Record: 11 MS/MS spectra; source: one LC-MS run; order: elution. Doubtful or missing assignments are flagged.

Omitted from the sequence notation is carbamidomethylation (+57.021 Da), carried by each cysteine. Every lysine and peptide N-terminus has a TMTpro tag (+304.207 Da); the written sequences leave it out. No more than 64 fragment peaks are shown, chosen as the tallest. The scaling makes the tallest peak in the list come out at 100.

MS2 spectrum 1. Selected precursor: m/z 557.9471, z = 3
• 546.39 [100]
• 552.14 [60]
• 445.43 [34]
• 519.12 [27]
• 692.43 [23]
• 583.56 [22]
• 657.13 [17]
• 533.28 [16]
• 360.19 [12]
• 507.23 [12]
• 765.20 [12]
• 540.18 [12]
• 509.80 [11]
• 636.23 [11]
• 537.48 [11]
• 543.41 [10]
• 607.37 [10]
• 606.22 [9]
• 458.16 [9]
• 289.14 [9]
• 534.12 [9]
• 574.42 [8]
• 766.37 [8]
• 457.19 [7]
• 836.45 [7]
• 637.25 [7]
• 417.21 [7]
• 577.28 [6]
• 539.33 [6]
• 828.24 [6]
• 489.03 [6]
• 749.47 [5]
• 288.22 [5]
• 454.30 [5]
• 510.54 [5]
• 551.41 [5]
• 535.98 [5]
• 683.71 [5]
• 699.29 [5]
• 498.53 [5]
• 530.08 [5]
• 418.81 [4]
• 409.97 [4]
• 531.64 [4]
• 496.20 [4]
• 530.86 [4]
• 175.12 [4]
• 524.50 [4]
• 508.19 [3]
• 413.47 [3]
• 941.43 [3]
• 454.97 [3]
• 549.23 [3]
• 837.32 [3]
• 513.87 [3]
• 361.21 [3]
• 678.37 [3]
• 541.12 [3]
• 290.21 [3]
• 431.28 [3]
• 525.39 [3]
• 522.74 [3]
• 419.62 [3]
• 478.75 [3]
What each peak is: 175.12 (y1), 289.14 (y2), 360.19 (y3), 361.21 (y3 13C), 431.28 (b2-18), 445.43 (b7-18^2), 454.30 (b7^2), 507.23 (y4), 508.19 (y4 13C), 509.80 (b8-18^2), 519.12 (b8^2), 552.14 (parent-18^3), 577.28 (b3), 583.56 (b9^2), 636.23 (y5), 657.13 (b10^2), 678.37 (b4), 692.43 (b11^2), 749.47 (b12^2), 765.20 (y6), 766.37 (y6 13C)
Candidate: GSQTGTAEEFANR [very high]
Monoisotopic mass: 1670.8185 Da
Matched intensity: 46%
Backbone bonds with an ion: 8 of 12
Specificity: one end was not made by the enzyme

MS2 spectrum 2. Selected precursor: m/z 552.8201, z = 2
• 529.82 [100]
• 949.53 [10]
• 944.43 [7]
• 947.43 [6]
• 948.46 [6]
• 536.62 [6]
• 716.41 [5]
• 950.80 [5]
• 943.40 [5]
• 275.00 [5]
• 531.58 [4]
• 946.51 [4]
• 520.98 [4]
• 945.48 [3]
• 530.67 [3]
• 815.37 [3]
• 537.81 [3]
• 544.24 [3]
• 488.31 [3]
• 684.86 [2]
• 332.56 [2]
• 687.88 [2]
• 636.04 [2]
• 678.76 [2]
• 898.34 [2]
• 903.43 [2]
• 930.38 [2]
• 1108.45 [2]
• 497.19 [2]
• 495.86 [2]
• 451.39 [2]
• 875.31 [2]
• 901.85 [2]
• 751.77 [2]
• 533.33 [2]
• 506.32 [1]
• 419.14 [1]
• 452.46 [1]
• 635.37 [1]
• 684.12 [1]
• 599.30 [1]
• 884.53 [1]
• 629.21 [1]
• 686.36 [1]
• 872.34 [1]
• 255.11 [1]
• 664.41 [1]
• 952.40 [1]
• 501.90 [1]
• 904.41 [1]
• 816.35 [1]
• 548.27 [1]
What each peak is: 488.31 (b2-18), 716.41 (b4), 815.37 (b5), 816.35 (b5 13C)
Candidate: NSPLVS[+27.9949]R [low]

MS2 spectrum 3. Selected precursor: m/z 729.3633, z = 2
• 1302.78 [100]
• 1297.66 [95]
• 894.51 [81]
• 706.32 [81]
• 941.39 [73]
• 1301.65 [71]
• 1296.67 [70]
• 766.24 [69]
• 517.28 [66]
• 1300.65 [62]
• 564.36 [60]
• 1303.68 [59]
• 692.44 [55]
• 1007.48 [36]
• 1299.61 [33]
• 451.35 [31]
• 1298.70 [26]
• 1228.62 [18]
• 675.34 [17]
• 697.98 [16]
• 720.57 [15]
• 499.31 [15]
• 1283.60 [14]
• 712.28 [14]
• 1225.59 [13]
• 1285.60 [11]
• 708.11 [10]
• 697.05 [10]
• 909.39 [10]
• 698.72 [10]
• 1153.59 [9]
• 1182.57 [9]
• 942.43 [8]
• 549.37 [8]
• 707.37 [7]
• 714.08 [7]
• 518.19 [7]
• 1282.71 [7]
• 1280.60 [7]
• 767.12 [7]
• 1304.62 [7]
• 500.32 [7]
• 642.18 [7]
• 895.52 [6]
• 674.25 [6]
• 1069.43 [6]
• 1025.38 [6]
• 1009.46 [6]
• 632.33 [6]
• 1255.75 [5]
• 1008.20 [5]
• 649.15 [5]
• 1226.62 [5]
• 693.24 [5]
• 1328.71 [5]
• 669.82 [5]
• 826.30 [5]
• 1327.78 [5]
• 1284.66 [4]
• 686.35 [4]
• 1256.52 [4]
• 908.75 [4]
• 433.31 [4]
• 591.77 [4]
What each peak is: 499.31 (y4-18), 517.28 (y4), 518.19 (y4 13C), 549.37 (b2), 632.33 (y5), 712.28 (b3), 720.57 (parent-18^2), 826.30 (b4), 909.39 (y7), 941.39 (b5), 942.43 (b5 13C), 1069.43 (b6), 1182.57 (b7), 1283.60 (b8), 1284.66 (b8 13C)
Candidate: S[+27.9949]EYNDQLTR [low]

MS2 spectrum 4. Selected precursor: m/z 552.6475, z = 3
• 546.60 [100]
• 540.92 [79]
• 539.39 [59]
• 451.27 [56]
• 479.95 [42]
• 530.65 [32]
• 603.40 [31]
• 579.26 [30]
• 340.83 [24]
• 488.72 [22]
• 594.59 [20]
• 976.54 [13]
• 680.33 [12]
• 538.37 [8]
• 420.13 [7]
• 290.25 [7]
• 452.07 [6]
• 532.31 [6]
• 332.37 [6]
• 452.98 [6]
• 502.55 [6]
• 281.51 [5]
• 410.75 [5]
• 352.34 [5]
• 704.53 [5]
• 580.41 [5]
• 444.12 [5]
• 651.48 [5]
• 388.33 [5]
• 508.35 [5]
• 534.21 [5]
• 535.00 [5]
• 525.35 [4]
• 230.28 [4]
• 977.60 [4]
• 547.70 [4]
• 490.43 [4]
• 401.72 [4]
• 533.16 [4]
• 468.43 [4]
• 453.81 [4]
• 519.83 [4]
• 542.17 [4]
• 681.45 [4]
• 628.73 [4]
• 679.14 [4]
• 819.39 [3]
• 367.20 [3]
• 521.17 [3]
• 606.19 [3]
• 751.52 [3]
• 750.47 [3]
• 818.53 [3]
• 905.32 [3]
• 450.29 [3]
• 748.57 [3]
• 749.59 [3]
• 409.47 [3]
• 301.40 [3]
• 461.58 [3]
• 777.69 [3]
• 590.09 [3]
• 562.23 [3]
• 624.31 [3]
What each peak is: 340.83 (y3^2), 451.27 (y1), 479.95 (b7-18^2), 488.72 (b7^2), 539.39 (b8^2), 546.60 (parent-18^3), 579.26 (y2), 580.41 (y2 13C), 594.59 (b9-18^2), 603.40 (b9^2), 680.33 (y3), 681.45 (y3 13C), 751.52 (y4), 818.53 (b5), 905.32 (b6), 976.54 (b7), 977.60 (b7 13C)
Candidate: PGMIDSATQK [very high]
Monoisotopic mass: 1654.9209 Da
Matched intensity: 59%
Backbone bonds with an ion: 5 of 9

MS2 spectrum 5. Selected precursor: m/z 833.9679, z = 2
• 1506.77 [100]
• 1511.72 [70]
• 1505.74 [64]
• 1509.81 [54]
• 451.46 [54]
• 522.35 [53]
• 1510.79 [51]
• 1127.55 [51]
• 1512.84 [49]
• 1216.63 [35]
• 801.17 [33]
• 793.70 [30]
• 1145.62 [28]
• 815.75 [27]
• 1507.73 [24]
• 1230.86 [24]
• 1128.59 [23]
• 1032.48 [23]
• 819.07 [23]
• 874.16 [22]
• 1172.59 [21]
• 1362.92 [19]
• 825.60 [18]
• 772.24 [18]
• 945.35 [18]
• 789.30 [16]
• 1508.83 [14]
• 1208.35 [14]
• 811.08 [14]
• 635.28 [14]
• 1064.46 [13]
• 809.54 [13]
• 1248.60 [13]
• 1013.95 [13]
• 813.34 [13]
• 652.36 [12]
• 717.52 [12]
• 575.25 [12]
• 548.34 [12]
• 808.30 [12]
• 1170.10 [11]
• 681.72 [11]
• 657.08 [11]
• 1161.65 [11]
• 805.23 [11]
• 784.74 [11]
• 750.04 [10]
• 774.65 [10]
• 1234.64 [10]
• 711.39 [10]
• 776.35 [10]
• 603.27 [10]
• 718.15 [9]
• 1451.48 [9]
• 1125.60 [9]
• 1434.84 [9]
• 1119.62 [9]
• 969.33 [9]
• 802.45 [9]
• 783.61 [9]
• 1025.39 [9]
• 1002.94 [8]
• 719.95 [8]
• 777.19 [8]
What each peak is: 451.46 (y1), 522.35 (y2), 548.34 (b2), 635.28 (y3), 711.39 (b3), 793.70 (y5), 945.35 (b5), 1032.48 (b6), 1119.62 (y7), 1127.55 (b7-18), 1145.62 (b7), 1216.63 (b8), 1248.60 (y8)
Candidate: NT[+27.9949]YYASIAK [high]
Monoisotopic mass: 1665.9223 Da
Matched intensity: 26%
Backbone bonds with an ion: 8 of 8

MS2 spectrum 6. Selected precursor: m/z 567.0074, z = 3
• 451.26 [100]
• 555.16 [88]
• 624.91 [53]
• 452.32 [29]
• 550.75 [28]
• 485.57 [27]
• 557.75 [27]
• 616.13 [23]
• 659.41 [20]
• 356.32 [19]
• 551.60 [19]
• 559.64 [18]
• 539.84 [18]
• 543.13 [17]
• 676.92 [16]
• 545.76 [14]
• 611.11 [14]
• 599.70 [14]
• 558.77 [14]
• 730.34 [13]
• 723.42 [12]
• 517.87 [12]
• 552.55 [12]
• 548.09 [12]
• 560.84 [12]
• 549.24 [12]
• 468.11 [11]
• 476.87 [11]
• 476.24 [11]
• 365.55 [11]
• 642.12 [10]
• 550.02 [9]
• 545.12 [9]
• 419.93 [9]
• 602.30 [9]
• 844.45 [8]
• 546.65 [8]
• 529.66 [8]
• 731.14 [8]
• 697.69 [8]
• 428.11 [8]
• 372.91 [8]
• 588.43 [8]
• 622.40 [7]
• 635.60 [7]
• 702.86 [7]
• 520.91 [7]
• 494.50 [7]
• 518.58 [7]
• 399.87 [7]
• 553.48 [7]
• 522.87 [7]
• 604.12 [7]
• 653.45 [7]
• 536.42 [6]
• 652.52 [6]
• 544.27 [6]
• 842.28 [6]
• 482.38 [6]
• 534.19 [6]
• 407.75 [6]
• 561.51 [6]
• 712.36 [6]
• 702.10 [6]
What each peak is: 451.26 (y1), 452.32 (y1 13C), 520.91 (y7^2), 588.43 (b3), 624.91 (b10^2), 659.41 (b4), 730.34 (b5), 844.45 (b6)
Candidate: AVLAANGSM[+15.9949]LK [very high]
Monoisotopic mass: 1697.9995 Da
Matched intensity: 25%
Backbone bonds with an ion: 5 of 10

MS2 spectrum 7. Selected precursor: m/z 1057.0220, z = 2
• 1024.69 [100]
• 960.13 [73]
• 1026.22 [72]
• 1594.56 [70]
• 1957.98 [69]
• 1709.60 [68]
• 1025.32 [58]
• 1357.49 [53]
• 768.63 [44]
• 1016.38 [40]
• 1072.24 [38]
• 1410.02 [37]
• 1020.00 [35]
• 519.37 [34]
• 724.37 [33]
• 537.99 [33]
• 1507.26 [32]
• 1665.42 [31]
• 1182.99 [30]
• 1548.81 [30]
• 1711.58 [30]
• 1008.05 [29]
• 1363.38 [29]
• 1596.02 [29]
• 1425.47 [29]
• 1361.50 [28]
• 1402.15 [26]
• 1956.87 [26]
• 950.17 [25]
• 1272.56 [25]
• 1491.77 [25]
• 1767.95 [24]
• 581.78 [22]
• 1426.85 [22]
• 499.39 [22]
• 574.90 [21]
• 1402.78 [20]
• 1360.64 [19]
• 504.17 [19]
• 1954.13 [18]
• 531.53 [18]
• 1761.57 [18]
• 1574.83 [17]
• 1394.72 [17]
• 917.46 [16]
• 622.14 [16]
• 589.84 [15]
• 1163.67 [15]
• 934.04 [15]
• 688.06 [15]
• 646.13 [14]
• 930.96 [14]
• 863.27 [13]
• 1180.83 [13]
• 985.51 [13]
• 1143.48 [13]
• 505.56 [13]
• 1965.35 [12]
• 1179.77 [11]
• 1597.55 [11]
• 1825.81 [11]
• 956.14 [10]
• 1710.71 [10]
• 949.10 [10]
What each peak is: 519.37 (b2), 622.14 (y5), 949.10 (b6), 1363.38 (b10), 1491.77 (b11), 1594.56 (y14), 1709.60 (y15), 1710.71 (y15 13C)
Candidate: VDATEES[+27.9949]DLAQQYGVR [very low] or VDAT[+27.9949]EESDLAQQYGVR [very low]

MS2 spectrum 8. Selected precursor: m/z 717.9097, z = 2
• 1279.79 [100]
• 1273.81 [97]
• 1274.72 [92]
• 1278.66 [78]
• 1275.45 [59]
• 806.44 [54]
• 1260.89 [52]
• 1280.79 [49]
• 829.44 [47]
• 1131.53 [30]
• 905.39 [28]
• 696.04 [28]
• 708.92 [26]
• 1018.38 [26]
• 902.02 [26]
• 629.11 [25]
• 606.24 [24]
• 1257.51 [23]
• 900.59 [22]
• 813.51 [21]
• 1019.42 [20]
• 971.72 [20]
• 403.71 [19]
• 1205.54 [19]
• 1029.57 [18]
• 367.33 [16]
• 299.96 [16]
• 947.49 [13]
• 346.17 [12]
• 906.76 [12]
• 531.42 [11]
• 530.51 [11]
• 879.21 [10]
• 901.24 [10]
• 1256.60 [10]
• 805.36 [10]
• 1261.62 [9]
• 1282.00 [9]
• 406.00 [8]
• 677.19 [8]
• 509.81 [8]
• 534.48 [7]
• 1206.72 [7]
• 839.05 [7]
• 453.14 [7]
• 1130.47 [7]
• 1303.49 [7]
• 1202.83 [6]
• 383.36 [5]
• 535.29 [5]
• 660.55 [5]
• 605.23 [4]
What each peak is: 530.51 (y4), 606.24 (b3), 629.11 (y5), 677.19 (b4), 708.92 (parent-18^2), 806.44 (b5), 829.44 (y7), 900.59 (y8), 905.39 (b6), 1018.38 (b7), 1019.42 (b7 13C), 1029.57 (y9), 1131.53 (b8), 1260.89 (b9)
Candidate: TEAAEVLLER [very high]
Monoisotopic mass: 1433.8050 Da
Matched intensity: 32%
Backbone bonds with an ion: 9 of 9
Specificity: one end was not made by the enzyme

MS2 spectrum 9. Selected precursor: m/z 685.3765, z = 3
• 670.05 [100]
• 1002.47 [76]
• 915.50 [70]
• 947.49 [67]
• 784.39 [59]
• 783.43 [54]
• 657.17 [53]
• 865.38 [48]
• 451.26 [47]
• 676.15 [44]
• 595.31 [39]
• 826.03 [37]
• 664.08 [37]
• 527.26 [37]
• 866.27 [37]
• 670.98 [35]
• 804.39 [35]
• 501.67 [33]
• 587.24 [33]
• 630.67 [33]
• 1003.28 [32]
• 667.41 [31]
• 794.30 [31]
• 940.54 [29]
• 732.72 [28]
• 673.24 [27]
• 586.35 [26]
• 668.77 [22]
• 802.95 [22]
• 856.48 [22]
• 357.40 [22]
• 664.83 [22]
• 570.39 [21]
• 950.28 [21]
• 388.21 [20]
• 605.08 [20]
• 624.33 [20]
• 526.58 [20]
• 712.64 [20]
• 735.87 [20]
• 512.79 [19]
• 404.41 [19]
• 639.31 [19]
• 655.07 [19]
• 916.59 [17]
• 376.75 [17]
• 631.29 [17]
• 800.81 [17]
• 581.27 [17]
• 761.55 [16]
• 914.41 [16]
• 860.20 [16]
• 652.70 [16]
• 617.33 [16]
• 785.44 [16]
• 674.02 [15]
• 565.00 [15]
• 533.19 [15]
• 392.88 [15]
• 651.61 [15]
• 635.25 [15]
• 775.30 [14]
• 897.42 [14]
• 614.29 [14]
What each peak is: 501.67 (y8^2), 527.26 (b7^2), 570.39 (y9^2), 586.35 (a3 or b8-18^2), 595.31 (b8^2), 614.29 (b3 or y5-17), 630.67 (b9^2), 631.29 (y5), 784.39 (b5), 785.44 (b5 13C), 794.30 (y6), 826.03 (y14^2), 865.38 (y7), 915.50 (b6), 916.59 (b6 13C), 940.54 (b14^2), 1002.47 (y8), 1003.28 (y8 13C)
Candidate: VPLVAMHHAYVVT[+27.9949]ER [high]
Monoisotopic mass: 2053.1104 Da
Matched intensity: 35%
Backbone bonds with an ion: 8 of 14

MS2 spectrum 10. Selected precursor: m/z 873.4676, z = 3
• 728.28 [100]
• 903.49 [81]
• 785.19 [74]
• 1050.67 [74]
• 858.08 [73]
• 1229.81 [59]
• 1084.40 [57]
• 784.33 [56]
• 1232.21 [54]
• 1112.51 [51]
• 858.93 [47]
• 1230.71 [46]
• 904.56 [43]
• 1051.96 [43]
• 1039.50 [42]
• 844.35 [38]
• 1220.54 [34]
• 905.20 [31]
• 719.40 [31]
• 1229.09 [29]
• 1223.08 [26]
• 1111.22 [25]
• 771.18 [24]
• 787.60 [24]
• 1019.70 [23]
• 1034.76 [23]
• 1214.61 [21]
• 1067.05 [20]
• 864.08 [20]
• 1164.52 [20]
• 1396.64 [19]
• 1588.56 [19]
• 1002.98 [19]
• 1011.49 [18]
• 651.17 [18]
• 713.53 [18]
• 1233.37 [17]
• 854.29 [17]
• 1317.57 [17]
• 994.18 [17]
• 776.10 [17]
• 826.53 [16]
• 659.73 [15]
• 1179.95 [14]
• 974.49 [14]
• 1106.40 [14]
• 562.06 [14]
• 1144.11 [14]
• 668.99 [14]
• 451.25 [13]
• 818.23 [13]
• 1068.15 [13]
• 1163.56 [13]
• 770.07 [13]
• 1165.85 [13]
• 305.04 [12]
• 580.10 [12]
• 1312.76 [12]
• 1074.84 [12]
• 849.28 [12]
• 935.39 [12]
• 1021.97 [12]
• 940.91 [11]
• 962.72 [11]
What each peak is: 451.25 (y1), 651.17 (y8^2), 659.73 (b8^2), 668.99 (y13^3), 728.28 (b9^2), 784.33 (b10^2), 858.08 (b11^2), 903.49 (y5), 904.56 (y5 13C), 1002.98 (y13^2), 1019.70 (b14^2), 1050.67 (y6), 1084.40 (b15^2), 1106.40 (y15^2), 1163.56 (y7), 1317.57 (b8)
Candidate: THACYEHNHIFPLLEK picked at isotope +1 [very high]
Monoisotopic mass: 2616.3768 Da
Matched intensity: 35%
Backbone bonds with an ion: 8 of 15

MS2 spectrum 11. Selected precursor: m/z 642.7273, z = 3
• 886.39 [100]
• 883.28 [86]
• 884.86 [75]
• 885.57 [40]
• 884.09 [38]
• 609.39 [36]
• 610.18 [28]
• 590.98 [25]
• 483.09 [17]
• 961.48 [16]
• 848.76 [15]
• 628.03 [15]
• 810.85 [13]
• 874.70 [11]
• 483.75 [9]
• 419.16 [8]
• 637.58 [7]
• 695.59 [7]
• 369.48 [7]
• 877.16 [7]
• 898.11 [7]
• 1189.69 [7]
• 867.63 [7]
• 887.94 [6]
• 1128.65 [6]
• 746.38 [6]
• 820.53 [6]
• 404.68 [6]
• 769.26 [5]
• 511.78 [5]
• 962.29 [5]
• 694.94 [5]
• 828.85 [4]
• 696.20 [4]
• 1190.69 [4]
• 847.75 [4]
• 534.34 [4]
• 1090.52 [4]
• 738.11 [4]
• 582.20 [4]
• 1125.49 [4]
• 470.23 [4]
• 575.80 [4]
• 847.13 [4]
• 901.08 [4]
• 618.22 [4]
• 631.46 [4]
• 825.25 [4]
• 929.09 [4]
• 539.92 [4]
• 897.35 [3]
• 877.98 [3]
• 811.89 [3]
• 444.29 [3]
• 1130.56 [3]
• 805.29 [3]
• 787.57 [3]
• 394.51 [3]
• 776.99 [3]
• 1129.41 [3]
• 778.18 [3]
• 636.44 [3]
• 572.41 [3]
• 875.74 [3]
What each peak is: 483.09 (b3^2), 590.98 (b6^2), 746.38 (y6), 810.85 (b10-18^2), 961.48 (y9), 962.29 (y9 13C), 1090.52 (y10), 1189.69 (y11), 1190.69 (y11 13C)
Candidate: KVEGGTPLFTLR [very high]
Monoisotopic mass: 1925.1595 Da
Matched intensity: 13%
Backbone bonds with an ion: 4 of 11
Specificity: one end was not made by the enzyme

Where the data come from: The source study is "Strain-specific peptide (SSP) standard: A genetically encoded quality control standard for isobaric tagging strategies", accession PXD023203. The sample is from Mus musculus. Experimental condition: material: liver; mixed channels: liver from 8 mouse strains (129S1/SvImJ, A/J, C57BL/6J, CAST/EiJ, NOD/ShiLtJ, NZO/HlLtJ, PWK/PhJ, WSB/EiJ). The enzyme used for digestion was trypsin. Instrument and fragmentation method: Orbitrap Eclipse, CID. Expect fragment mass errors of up to 0.5 m/z.